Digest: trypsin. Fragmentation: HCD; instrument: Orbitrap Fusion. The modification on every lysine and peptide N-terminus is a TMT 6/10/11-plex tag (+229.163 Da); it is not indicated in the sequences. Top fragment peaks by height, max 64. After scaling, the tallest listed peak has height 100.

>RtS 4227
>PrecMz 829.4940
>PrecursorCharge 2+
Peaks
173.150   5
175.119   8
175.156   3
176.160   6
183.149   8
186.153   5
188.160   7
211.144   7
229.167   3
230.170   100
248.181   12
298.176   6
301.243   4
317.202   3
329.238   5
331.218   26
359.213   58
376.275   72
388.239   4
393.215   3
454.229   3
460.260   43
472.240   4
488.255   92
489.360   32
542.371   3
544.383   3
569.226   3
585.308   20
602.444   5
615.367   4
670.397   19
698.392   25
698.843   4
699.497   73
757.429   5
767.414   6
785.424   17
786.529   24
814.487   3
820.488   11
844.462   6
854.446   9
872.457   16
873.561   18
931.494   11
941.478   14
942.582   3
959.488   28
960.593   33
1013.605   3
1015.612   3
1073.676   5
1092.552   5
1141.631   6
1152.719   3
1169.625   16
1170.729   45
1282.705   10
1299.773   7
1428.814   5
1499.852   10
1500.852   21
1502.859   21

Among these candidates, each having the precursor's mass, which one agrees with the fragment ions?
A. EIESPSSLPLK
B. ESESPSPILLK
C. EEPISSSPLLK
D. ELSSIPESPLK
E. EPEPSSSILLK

EEPISSSPLLK, labeled C. Counting the matched b and y ions gives 12 for A, 7 for B, 19 for C, 6 for D and 9 for E.

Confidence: 0.99
Fragment matches: int. PI-CO = 183.149, int. PI = 211.144, tag ion = 230.170, int. PIS = 298.176, a1 = 331.218, b1 = 359.213, y1 = 376.275, a2 = 460.260, int. PISSS = 472.240, b2 = 488.255, y2 = 489.360, b3 = 585.308, y3 = 602.444, a4 = 670.397, b4 = 698.392, y4 = 699.497, a5 = 757.429, b5-H2O = 767.414, b5 = 785.424, y5 = 786.529, prec-H2O++ = 820.488, a6 = 844.462, b6-H2O = 854.446, b6 = 872.457, y6 = 873.561, a7 = 931.494, b7-H2O = 941.478, y7-H2O = 942.582, b7 = 959.488, y7 = 960.593, y8 = 1073.676, a9 = 1141.631, y9-H2O = 1152.719, b9 = 1169.625, y9 = 1170.729, b10 = 1282.705, y10 = 1299.773